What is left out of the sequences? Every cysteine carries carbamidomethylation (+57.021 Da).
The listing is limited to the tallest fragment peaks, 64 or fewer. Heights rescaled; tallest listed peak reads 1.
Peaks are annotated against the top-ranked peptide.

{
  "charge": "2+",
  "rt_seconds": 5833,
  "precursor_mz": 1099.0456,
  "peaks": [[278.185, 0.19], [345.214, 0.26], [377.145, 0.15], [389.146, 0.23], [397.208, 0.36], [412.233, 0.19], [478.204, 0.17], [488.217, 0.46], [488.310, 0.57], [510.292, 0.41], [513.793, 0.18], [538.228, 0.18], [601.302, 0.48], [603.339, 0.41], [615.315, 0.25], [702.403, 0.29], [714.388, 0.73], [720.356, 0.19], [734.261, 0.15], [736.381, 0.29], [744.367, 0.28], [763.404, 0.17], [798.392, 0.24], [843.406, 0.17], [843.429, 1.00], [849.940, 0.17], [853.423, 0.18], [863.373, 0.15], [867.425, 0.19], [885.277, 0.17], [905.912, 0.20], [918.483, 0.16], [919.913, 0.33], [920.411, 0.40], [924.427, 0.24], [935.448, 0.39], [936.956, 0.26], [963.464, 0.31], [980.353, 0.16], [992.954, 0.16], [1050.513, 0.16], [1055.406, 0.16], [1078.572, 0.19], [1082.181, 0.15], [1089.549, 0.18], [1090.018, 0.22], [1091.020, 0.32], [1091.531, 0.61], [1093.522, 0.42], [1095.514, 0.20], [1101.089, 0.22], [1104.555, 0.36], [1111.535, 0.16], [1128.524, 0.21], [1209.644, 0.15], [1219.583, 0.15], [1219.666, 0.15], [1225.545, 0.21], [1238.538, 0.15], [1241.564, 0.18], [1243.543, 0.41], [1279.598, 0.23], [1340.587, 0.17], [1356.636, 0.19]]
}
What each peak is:
488.310	y4
603.339	y5 +D
702.403	y6 +V
918.483	y8 +SE
1104.555	y9 +W
1241.564	y10 +D[Cation:Na]
935.448	y15²⁺
992.954	y16²⁺ +D
488.217	b4
601.302	b5 +L
714.388	b6 +I
843.429	b7 +E
1093.522	b9 +ID[Cation:Na]
1279.598	b10 +W
Putative peptide: VIDCLIEIDWSEVDELVK plus a sodium ion in place of a proton (+21.982 Da), site not determined
How sure: 90%
Protein: Uncharacterized protein (XAT740_LOCUS22256, A0A814UGN4) | Residues: 115-132 | Observed mass: 2196.077 Da

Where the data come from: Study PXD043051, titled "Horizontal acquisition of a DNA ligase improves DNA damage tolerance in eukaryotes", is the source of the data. Organism: Adineta vaga. The sample: material: whole animal soluble protein extract. The protease here was trypsin. Instrument for these spectra: timsTOF Pro.